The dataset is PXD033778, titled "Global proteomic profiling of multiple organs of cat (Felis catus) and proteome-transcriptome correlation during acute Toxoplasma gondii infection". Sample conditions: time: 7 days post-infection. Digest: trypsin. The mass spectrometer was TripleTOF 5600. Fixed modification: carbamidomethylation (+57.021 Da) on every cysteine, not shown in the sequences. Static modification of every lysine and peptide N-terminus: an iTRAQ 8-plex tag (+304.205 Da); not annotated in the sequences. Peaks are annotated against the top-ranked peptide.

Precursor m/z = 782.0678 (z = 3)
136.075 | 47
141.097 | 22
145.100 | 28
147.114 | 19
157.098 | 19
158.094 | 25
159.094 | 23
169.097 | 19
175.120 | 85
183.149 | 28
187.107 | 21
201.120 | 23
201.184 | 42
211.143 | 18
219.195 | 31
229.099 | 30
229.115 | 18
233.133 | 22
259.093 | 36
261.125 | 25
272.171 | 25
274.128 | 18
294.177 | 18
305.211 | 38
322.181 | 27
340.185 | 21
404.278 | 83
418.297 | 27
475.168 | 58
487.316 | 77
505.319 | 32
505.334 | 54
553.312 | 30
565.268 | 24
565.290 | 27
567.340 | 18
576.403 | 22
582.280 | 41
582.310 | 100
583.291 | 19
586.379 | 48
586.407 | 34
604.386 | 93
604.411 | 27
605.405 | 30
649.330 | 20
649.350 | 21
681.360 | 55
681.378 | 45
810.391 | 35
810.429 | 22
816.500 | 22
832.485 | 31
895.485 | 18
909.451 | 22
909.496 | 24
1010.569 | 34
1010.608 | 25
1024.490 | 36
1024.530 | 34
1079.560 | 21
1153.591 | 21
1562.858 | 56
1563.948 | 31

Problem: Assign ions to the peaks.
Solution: 175.120 [y1 +R]; 582.310 [y4 +PYF]; 681.378 [y5 +V]; 810.429 [y6 +E]; 909.496 [y7 +V]; 1024.490 [y8 +D]; 404.278 [b1 +V]; 505.334 [b2 +T]; 604.386 [b3 +V]; 832.485 [b5 +PM]; 158.094 [y1-17]; 565.268 [y4-17]; 487.316 [b2-18]; 586.379 [b3-18]; 576.403 [a3]; 136.075 [immonium Y]

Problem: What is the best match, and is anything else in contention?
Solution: VTVPMMDLEDVEVPYFR (0.99)

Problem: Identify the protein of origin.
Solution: Serpin domain-containing protein (SERPINA3, A0ABI7Y170), residues 269 to 285.

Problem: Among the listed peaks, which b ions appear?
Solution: b1, b2, b3 and b5.

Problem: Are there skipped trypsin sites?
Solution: No.